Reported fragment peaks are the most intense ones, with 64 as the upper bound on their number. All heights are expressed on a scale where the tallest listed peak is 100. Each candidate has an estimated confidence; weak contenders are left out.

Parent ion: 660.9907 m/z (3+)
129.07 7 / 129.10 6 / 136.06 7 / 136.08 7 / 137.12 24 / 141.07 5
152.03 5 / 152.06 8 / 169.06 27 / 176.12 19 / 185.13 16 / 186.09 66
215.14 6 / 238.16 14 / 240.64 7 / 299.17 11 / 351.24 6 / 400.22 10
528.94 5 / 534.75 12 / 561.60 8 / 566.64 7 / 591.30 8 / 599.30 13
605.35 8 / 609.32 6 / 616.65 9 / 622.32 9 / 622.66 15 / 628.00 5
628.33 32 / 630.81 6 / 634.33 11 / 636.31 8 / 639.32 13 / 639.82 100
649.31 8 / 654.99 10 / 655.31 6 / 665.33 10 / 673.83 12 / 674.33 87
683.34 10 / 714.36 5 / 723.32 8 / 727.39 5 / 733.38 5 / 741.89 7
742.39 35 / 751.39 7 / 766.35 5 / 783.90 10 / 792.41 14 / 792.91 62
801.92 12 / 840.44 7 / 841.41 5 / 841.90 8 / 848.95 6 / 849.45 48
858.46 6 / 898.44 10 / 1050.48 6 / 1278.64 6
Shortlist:
- GQLTK(+8)S(ph)PLAQMEEER(+10)R(+10) | high, 99%
Modifications: a heavy SILAC label on K5, phosphorylation on S6, a heavy SILAC label on R15 and a heavy SILAC label on R16
Chemical formula: C59[13C]18H134N15[15N]10O30PS
Monoisotopic mass: 1979.9494 Da
Precursor mass error: +0.4 ppm
Share of listed intensity explained: 69%
From protein: Septin-7 (SEPTIN7, Q16181)
Residues: 329-344
Organism: Homo sapiens
Residues whose order the peaks leave open: G1-Q2, A9-E12
Peaks accounted for: b2-NH3 169.06, y2++ 176.12, y1 185.13, b2 186.09, internal-LT 215.14, internal-TK(+8) 238.16, y3++ 240.64, b3 299.17, y2 351.24, b4 400.22, y8++ 534.75, y13+++ 561.60, y9++ 591.30, y14+++ 599.30, b6-H3PO4 605.35, y4 609.32, precursor-H3PO4+++ 628.33, y10-H2O++ 630.81, y10++ 639.82, precursor-H2O+++ 654.99, precursor-NH3+++ 655.31, y11-H3PO4++ 674.33, y11++ 723.32, y12-H3PO4++ 742.39, y13-H3PO4++ 792.91, y13++ 841.90, y14-H3PO4++ 849.45, y14++ 898.44, y10 1278.64

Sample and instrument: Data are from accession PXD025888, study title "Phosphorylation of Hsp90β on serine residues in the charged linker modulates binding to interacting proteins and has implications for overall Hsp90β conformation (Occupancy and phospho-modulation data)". Species: Homo sapiens. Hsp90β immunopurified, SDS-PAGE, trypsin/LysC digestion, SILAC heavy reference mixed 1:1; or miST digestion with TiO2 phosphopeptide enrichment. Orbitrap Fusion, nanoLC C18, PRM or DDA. The mass spectrometer was Orbitrap Fusion.